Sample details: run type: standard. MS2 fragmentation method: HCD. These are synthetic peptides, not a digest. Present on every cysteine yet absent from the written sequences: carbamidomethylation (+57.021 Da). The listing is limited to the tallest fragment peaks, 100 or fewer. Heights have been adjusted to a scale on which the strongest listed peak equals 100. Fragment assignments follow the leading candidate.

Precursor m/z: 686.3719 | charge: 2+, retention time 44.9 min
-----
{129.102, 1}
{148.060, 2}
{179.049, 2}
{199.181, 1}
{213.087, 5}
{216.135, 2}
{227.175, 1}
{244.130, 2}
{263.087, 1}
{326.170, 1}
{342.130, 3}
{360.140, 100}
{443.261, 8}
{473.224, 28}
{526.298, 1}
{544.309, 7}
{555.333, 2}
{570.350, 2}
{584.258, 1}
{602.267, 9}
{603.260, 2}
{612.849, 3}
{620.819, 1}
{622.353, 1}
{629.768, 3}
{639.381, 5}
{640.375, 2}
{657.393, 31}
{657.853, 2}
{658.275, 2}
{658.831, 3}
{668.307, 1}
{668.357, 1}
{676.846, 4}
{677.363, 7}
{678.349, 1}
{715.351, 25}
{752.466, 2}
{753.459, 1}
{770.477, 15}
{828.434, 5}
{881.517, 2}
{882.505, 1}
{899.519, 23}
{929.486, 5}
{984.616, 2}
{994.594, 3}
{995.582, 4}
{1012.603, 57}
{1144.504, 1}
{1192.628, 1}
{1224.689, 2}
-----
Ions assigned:
  148.060 y1
  263.087 y2
  360.140 y3
  473.224 y4
  602.267 y5
  715.351 y6
  828.434 y7
  929.486 y8
  216.135 b2
  443.261 b4
  544.309 b5
  657.393 b6
  770.477 b7
  899.519 b8
  1012.603 b9
  555.333 b10++
  1224.689 b11
  612.849 b11++
  342.130 y3-H2O
  584.258 y5-H2O
  526.298 b5-H2O
  639.381 b6-H2O
  752.466 b7-H2O
  881.517 b8-H2O
  994.594 b9-H2O
  995.582 b9-NH3
  984.616 a9
  677.363 p-H2O++
  199.181 IL-CO internal
  213.087 PD internal
  227.175 IL internal
  326.170 LPD internal
Candidates, best first:
#1 SKNITILELPDE, probability 98%
Chemical formula: C60H102N14O22